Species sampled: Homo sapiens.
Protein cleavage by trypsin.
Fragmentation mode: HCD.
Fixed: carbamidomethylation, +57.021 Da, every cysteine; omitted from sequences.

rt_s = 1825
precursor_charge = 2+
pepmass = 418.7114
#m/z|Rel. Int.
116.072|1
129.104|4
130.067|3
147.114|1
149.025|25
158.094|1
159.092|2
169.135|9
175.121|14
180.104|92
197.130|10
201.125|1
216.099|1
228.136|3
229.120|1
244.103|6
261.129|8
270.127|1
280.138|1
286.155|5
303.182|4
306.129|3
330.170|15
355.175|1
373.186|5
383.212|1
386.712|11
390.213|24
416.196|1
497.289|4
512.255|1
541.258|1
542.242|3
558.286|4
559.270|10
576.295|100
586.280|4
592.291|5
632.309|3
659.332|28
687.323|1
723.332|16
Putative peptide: IM[Oxidation]WSQR
Certainty: moderate, 80%
Next best: LM[Oxidation]WSQR - very weak, 15%
I/L variants: identical fragment masses.
Ion assignments (first sequence):
* 158.094 = y1-NH3
* 159.092 = W immonium
* 175.121 = y1
* 197.130 = b2-CH4SO
* 216.099 = internal-SQ
* 261.129 = b2
* 280.138 = y4-NH3^2
* 286.155 = y2-NH3
* 303.182 = y2
* 373.186 = y3-NH3
* 383.212 = b3-CH4SO
* 386.712 = p-CH4SO^2
* 390.213 = y3
* 558.286 = y4-H2O
* 559.270 = y4-NH3
* 576.295 = y4
* 659.332 = y5-CH4SO
* 723.332 = y5